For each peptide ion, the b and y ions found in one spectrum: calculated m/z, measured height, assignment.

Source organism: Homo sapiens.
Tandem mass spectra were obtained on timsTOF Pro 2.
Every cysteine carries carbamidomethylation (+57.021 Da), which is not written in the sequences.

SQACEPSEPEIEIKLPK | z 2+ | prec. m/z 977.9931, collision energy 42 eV
244.17	100	y2
576.21	82	b5
598.43	53	y5
727.47	71	y6
889.34	60	b8
1066.65	63	y9
1379.78	70	y12
1470.64	52	b13

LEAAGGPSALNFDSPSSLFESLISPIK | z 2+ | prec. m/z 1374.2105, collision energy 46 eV
357.25	100	y3
444.28	41	y4
557.37	53	y5
757.48	61	y7
867.46	52	b10
1243.60	19	b13
1417.79	36	y13
1504.83	21	y14

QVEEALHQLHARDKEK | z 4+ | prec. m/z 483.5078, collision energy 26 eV
276.16	29	y2
357.18	30	b3
373.71	17	y6 2+
404.25	49	y3
442.24	48	y7 2+
498.78	62	y8 2+
519.28	46	y4
562.81	47	y9 2+
593.30	49	b10 2+
631.34	68	y10 2+
675.38	53	y5
687.88	100	y11 2+
723.40	72	y12 2+
746.42	45	y6
787.92	62	y13 2+
852.44	25	y14 2+
883.47	34	y7
996.56	22	y8

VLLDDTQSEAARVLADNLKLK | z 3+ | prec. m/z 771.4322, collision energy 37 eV
326.24	58	b3
441.27	30	b4
615.42	45	y5
699.86	42	b13 2+
730.45	71	y6
764.45	40	y14 2+
801.48	20	y7
828.48	88	y15 2+
879.00	75	y16 2+
914.57	23	y8
936.51	50	y17 2+
994.03	100	y18 2+
1050.57	89	y19 2+

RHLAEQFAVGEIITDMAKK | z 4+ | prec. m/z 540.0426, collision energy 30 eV
294.17	40	b2
304.17	29	b5 2+
346.24	27	y3
368.20	49	b6 2+
403.73	40	y7 2+
407.25	31	b3
441.73	22	b7 2+
477.25	43	b8 2+
477.29	34	y4
478.29	33	b4
526.79	32	b9 2+
553.30	39	y10 2+
555.30	6	b10 2+
592.31	33	y5
602.83	28	y11 2+
607.33	40	b5
619.82	18	b11 2+
638.35	43	y12 2+
676.36	26	b12 2+
693.36	100	y6
735.39	48	b6
783.43	31	b14 2+
806.44	42	y7
882.46	24	b7
919.53	8	y8
941.98	21	b17 2+
953.50	18	b8
1052.56	36	b9
1105.59	27	y10
1109.59	17	b10
1204.66	30	y11
1238.63	12	b11

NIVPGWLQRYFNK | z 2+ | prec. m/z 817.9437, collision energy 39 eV
228.13	100	b2
327.20	79	b3
780.44	22	b7
968.53	73	y7
1211.63	67	y9
1308.68	69	y10
1407.75	39	y11

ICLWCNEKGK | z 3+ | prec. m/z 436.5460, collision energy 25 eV
204.13	50	y2
274.12	78	b2
332.23	74	y3
387.21	61	b3
461.22	99	y7 2+
461.27	100	y4
517.76	84	y8 2+
573.29	26	b4
575.31	58	y5
597.77	78	y9 2+
735.35	75	y6
921.42	94	y7
1034.51	63	y8

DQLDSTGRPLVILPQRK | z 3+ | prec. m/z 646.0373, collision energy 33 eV
244.09	89	b2
303.21	83	y2
357.18	14	b3
472.20	84	b4
528.33	26	y4
532.35	26	y9 2+
638.91	99	y11 2+
641.41	26	y5
648.35	57	b12 2+
689.44	99	y12 2+
732.95	55	y13 2+
754.49	39	y6
790.47	100	y14 2+
847.01	33	y15 2+
853.56	18	y7
1182.61	33	b11
1295.70	33	b12

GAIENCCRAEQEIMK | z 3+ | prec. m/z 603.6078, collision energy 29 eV
242.15	32	b3
278.15	29	y2
371.19	19	b4
485.24	26	b5
581.24	54	b10 2+
582.78	71	y9 2+
645.27	31	b6
645.27	33	b11 2+
648.34	41	y5
662.79	44	y10 2+
709.79	32	b12 2+
719.82	98	y11 2+
784.34	100	y12 2+
831.86	34	b14 2+
840.88	71	y13 2+
848.42	27	y7
1004.52	12	y8
1161.48	9	b10
1164.55	39	y9
1324.58	17	y10

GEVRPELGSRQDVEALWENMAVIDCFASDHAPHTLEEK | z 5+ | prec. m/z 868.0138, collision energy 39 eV
588.79	81	y10 2+
756.39	38	y6
776.89	89	b14 2+
812.41	100	b15 2+
821.37	69	y14 2+
853.44	41	y7
868.95	86	b16 2+
878.88	49	y15 2+
924.48	72	y8
935.43	47	y16 2+
961.99	81	b17 2+
984.96	68	y17 2+
1020.48	60	y18 2+
1026.51	77	b18 2+
1061.54	83	y9
1083.53	67	b19 2+
1086.00	77	y19 2+
1143.02	87	y20 2+
1149.05	54	b20 2+
1176.56	62	y10
1184.57	80	b21 2+
1207.54	29	y21 2+
1234.11	63	b22 2+
1334.63	81	y12

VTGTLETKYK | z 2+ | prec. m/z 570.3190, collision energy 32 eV
310.18	20	y2
359.19	19	b4
438.27	9	y3
472.28	6	b5
539.32	33	y4
601.32	28	b6
668.36	39	y5
702.37	23	b7
781.45	26	y6
882.49	46	y7
939.51	100	y8
993.53	4	b9
1040.56	46	y9

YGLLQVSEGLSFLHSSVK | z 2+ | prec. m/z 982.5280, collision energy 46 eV
334.18	39	b3
420.25	69	y4
447.26	35	b4
557.30	37	y5
575.32	100	b5
670.39	14	y6
674.39	86	b6
761.42	34	b7
817.46	58	y7
890.46	52	b8
904.49	65	y8
947.48	43	b9
1017.57	68	y9
1060.57	65	b10
1074.59	44	y10
1203.64	34	y11
1290.67	39	y12
1294.67	46	b12
1389.74	42	y13
1407.75	34	b13
1517.80	18	y14
1544.81	28	b14

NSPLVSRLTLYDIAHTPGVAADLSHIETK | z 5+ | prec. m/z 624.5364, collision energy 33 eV
248.16	76	y2
377.20	41	y3
412.22	40	b4
414.23	52	y7 2+
471.75	73	y8 2+
490.29	23	y4
542.79	72	y10 2+
592.32	54	y11 2+
598.32	14	b6
622.85	53	b11 2+
627.35	80	y5
669.36	54	y13 2+
680.37	68	b12 2+
714.38	49	y6
719.88	68	y14 2+
772.43	27	b14 2+
788.41	59	y15 2+
827.46	37	y7
880.47	100	y17 2+
891.48	38	b16 2+
942.49	38	y8
968.52	32	b18 2+
968.55	32	b9
1013.53	40	y9
1053.57	40	b20 2+
1084.56	50	y10
1183.63	5	y11
1337.71	40	y13
1359.73	47	b12
1371.73	52	b26 2+